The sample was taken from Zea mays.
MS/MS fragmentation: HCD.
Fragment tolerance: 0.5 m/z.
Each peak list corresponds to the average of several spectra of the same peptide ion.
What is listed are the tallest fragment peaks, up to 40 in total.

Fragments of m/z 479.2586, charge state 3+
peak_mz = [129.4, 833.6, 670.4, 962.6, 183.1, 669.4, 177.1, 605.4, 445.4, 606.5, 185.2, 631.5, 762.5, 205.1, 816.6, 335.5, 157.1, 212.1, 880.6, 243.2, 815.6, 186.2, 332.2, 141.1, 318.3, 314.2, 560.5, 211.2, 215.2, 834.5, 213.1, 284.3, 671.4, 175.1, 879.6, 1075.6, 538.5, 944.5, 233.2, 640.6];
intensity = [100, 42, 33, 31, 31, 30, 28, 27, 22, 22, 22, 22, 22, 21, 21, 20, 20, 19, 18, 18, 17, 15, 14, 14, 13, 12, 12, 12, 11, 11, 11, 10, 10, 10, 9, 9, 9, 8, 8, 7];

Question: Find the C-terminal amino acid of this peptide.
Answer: K, lysine.

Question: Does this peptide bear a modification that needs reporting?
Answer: No, none.

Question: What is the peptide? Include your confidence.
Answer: GVGFLEAMADIGKK (confident, 99%)

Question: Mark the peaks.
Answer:
ion	m/z
y3	332.2
y4	445.4
y5	560.5
y6	631.5
y7	762.5
y8	833.6
y9	962.6
y10	1075.6
y10(2+)	538.5
y12(2+)	640.6
b2	157.1
y3-18	314.2
y9-18	944.5
y8 13C	834.5

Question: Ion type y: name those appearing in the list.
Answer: y3, y4, y5, y6, y7, y8, y9, y10 and y12.

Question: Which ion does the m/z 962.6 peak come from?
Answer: m/z: 962.6 | Ion: y9 | Description: the last 9 residues (EAMADIGKK), charge 1+